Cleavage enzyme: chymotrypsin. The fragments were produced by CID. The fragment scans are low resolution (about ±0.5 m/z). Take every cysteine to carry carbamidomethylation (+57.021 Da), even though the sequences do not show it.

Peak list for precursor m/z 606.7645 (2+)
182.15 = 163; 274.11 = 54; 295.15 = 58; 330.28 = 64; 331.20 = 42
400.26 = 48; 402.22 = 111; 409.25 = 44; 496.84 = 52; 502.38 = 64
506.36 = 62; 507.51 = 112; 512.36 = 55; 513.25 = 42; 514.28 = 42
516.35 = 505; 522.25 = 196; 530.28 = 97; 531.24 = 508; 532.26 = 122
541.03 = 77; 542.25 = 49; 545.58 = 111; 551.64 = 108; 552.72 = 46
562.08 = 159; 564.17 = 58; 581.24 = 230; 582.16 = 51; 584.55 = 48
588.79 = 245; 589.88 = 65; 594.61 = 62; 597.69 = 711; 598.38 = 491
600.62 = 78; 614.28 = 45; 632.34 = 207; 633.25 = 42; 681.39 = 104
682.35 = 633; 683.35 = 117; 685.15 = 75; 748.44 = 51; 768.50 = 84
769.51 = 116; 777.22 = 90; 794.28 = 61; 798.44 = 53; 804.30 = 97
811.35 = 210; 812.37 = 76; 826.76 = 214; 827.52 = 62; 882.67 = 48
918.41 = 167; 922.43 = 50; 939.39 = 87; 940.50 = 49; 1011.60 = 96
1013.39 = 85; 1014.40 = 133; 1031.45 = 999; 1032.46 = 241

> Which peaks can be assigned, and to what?
182.15 [y1]; 295.15 [y2]; 409.25 [y3]; 581.24 [y5]; 682.35 [y6]; 811.35 [y7]; 939.39 [y8]; 274.11 [b3]; 402.22 [b4]; 531.24 [b5]; 632.34 [b6]; 804.30 [b8]; 918.41 [b9]; 1031.45 [b10]; 564.17 [y5-NH3]; 794.28 [y7-NH3]; 922.43 [y8-NH3]; 514.28 [b5-NH3]; 614.28 [b6-H2O]; 1013.39 [b10-H2O]; 1014.40 [b10-NH3]; 597.69 [p-H2O++]; 532.26 [b5 iso1]; 582.16 [y5 iso1]; 633.25 [b6 iso1]; 683.35 [y6 iso1]; 812.37 [y7 iso1]; 940.50 [y8 iso1]; 1032.46 [b10 iso1]

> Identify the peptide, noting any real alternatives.
1. AMAQETGDNLY, probability 0.99

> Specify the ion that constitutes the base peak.
m/z 1031.45 is assigned as b10, that is, the first 10 residues (AMAQETGDNL), charge 1+.

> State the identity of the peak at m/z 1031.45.
m/z 1031.45 is due to b10, that is, the first 10 residues (AMAQETGDNL), charge 1+.

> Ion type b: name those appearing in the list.
b3, b4, b5, b6, b8, b9 and b10.

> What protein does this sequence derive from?
Complement C4-A (C4A, P0C0L4), residues 1219 to 1229 (other genes whose proteins hold it: 1).